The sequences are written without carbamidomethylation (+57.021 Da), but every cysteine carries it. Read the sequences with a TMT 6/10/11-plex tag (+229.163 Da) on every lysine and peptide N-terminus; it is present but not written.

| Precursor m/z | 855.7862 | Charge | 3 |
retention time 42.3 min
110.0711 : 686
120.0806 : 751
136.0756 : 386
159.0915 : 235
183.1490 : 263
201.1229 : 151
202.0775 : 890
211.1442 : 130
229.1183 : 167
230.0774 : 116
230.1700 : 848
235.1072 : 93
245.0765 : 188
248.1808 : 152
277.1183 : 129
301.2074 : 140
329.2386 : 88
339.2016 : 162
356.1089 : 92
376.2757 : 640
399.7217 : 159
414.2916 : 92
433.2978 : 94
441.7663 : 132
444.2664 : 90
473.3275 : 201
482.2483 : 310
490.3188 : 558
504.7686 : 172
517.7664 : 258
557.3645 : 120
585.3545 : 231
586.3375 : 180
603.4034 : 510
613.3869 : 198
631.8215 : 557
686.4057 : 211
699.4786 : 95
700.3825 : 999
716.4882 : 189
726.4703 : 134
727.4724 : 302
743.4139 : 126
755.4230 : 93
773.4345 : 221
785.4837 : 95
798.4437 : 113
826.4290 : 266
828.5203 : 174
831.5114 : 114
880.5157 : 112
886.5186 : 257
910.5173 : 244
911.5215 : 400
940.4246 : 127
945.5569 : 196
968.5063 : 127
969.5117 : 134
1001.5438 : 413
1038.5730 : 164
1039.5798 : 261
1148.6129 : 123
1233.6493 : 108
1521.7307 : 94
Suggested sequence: QNITSIDFEEDVNDIINK
Probability correct: 0.99
Mods: only the fixed ones
Calculated monoisotopic mass: 2564.3376 Da
Bonds covered: 13 of 17
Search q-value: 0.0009
Neutral mass: 2564.337 Da
Peak annotations: 230.1700: intact tag, 120.0806: Imm-F, 376.2757: y_1, 490.3188: y_2, 603.4034: y_3, 1001.5438: b_7, 886.5186: b_6, 585.3545: b_3, 773.4345: b_5, 686.4057: b_4, 945.5569: y_6, 716.4882: y_4, 1148.6129: b_8, 557.3645: a_3, 831.5114: y_5, 1521.7307: b_11, 755.4230: b_5-H2O

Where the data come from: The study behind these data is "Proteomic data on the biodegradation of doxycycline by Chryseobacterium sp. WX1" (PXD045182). Sample organism: Chryseobacterium sp. P567. Conditions of this sample: strain: WX1; material: cells; time: 24 h; medium: doxycycline degradation medium. The digest was prepared with trypsin. How were the spectra acquired? On Orbitrap Exploris 480, using HCD.